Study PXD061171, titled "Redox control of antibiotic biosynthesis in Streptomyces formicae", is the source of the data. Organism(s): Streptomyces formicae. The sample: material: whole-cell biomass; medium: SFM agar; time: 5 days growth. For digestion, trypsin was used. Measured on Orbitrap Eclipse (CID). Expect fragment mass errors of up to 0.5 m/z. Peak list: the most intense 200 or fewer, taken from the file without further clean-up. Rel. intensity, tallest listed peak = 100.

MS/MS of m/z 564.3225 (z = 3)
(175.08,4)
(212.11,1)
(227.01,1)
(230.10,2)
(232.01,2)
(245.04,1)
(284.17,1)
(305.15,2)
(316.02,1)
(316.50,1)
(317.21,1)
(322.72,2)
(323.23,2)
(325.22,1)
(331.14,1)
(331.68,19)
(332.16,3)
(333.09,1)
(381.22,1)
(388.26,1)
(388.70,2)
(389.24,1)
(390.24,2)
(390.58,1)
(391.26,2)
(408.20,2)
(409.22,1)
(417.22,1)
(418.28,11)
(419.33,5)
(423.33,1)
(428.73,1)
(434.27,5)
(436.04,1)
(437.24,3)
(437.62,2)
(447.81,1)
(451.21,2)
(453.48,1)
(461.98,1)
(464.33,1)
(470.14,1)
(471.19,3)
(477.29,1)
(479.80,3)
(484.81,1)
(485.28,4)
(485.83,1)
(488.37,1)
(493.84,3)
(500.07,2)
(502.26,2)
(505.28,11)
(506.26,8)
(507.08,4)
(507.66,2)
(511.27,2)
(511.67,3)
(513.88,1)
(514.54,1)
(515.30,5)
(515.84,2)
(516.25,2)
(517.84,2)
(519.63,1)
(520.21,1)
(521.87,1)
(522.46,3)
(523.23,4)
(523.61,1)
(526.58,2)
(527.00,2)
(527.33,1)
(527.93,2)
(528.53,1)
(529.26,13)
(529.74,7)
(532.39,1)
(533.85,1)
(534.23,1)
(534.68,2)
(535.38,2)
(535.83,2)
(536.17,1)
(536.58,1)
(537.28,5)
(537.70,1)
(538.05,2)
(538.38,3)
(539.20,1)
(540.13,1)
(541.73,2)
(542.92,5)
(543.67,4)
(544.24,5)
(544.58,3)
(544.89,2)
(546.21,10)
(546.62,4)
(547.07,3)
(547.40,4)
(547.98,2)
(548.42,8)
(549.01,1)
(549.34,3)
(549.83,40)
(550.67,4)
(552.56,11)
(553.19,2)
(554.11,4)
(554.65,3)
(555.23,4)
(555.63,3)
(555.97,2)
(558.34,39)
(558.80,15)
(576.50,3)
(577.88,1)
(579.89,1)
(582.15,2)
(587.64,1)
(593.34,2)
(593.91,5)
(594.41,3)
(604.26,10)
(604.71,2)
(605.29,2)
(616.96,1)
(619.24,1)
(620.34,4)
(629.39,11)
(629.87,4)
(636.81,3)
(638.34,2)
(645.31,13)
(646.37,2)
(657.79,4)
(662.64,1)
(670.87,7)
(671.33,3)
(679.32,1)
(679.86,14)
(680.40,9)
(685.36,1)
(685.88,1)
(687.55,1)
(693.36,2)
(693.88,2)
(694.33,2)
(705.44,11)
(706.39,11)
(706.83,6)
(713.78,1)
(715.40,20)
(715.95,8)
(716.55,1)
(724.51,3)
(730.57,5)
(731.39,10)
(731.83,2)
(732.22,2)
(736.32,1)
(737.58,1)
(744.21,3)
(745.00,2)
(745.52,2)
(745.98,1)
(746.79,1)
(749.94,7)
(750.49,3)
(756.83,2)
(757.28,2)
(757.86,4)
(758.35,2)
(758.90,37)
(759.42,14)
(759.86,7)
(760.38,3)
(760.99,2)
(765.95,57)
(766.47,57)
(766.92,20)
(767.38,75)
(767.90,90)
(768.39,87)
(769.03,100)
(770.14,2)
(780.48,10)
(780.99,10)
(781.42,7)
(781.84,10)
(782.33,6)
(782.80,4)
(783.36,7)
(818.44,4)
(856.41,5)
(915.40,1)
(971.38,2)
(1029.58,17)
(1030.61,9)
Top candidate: (tmtpro)-NSRPNLTVATASR
Reliability: 0.99
Modifications: a TMTpro tag on the N-terminus
Explained intensity: 20%
Cleavages seen: 10 of 12
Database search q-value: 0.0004
Protein: Choline dehydrogenase (KY5_7983c, A0A291QMQ5)
Location: 207-219
Taxon: Streptomyces formicae
Measured neutral mass: 1689.946 Da
Residues whose order the peaks leave open: N1-R3
Ions assigned: 175.08 is y_1, 331.68 is b_3(2+), 434.27 is y_4, 505.28 is y_5, 558.34 is prec-H2O(3+), 604.26 is y_6, 629.39 is b_9(2+), 645.31 is b_3-NH3, 646.37 is b_3-NH3 isotope, 679.86 is b_10(2+), 705.44 is y_7, 706.39 is b_11-H2O(2+), 715.40 is b_11(2+), 731.39 is a_4, 758.90 is b_12(2+), 759.42 is b_4, 818.44 is y_8, 1029.58 is y_10, 1030.61 is y_10 isotope